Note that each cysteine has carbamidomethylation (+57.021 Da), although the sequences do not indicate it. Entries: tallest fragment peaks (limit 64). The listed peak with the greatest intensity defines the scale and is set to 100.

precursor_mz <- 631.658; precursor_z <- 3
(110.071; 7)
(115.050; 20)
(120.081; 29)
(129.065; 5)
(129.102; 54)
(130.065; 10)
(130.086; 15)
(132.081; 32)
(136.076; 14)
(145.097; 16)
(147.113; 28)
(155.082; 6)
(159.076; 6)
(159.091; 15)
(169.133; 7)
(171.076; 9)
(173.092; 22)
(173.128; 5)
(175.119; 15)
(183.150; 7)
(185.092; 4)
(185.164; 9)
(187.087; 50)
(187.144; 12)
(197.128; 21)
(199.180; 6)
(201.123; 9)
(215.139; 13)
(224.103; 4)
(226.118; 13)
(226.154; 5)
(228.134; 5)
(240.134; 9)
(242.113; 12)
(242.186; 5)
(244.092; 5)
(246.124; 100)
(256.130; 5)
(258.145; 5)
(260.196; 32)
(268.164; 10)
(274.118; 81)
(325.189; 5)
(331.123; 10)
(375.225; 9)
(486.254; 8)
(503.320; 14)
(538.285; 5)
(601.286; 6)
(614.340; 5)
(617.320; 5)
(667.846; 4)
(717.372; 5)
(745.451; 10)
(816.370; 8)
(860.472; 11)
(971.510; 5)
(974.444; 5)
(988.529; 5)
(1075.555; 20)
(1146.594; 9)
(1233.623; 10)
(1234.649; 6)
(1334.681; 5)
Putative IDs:
* SWLTATSASQDIEKDLK, probability 0.99
Mods: none; Calculated monoisotopic mass: 1891.9527 Da; Backbone bonds with an ion: 12 of 16; Neutral mass: 1891.952 Da; Order not fixed by the main ion series: S1-W2, L3-A5, I12-E13
Peak identities:
m/z 129.102: y1-H2O
m/z 130.086: y1-NH3
m/z 145.097: int(TA-CO)
m/z 147.113: y1
m/z 155.082: int(TA-H2O)
m/z 159.076: int(SA)
m/z 159.091: immonium W
m/z 173.092: int(TA)
m/z 187.144: int(LT-CO)
m/z 197.128: int(LT-H2O)
m/z 215.139: int(LT)
m/z 240.134: int(EK-H2O)
m/z 242.186: y2-H2O
m/z 244.092: int(QD)
m/z 246.124: a2
m/z 258.145: int(EK)
m/z 260.196: y2
m/z 274.118: b2
m/z 331.123: int(SQD)
m/z 375.225: y3
m/z 486.254: y8-NH3++
m/z 503.320: y4
m/z 538.285: y9++
m/z 617.320: y11++
m/z 667.846: y12++
m/z 745.451: y6
m/z 860.472: y7
m/z 971.510: y8-NH3
m/z 988.529: y8
m/z 1075.555: y9
m/z 1146.594: y10
m/z 1233.623: y11
m/z 1334.681: y12

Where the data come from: Sample details: run type: standard. Fragmentation technique: HCD. Sample: chemically synthesised peptides.